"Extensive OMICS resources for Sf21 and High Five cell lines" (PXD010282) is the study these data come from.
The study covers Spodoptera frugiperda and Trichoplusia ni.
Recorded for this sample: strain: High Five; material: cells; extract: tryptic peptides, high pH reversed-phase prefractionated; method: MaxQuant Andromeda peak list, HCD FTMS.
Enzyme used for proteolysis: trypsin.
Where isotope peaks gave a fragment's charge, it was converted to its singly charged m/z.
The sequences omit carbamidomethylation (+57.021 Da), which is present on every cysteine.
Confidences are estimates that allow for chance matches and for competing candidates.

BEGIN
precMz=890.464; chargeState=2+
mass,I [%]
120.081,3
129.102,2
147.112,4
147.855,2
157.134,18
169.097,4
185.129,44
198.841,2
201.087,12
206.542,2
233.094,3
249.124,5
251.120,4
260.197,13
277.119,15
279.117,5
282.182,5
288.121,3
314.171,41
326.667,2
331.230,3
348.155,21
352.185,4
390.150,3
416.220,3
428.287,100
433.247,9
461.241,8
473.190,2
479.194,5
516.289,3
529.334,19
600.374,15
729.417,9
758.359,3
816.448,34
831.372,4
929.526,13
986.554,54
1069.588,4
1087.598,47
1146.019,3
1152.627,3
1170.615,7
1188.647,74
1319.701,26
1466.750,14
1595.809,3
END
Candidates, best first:
#1 IAEFMTTGLSEATPALK 0.99
Modifications: none | Formula: C79H130N18O26S | Theoretical neutral mass: 1778.9124 Da | Explained intensity: 94% | Bond coverage: 15 of 16 | Source protein: Vacuolar protein sorting-associated protein 13 (LOC113507727, A0A7E5X254) | Position in protein: 1540-1556 | Organism: Trichoplusia ni | Residues the ladder does not order: I1-A2
Peaks accounted for: 147.112 y1; 260.197 y2; 331.230 y3; 428.287 y4; 529.334 y5; 600.374 y6; 729.417 y7; 816.448 y8; 929.526 y9; 986.554 y10; 1087.598 y11; 1188.647 y12; 1319.701 y13; 1466.750 y14; 1595.809 y15; 185.129 b2; 314.171 b3; 461.241 b4; 129.102 y1-H2O; 1069.588 y11-H2O; 157.134 a2; 433.247 a4; 169.097 int. PA; 201.087 int. AE; 233.094 int. MT; 249.124 int. EF-CO; 251.120 int. FM-CO; 277.119 int. EF; 279.117 int. FM; 282.182 int. PAL; 288.121 int. SEA; 348.155 int. AEF; 479.194 int. AEFM; 120.081 F immonium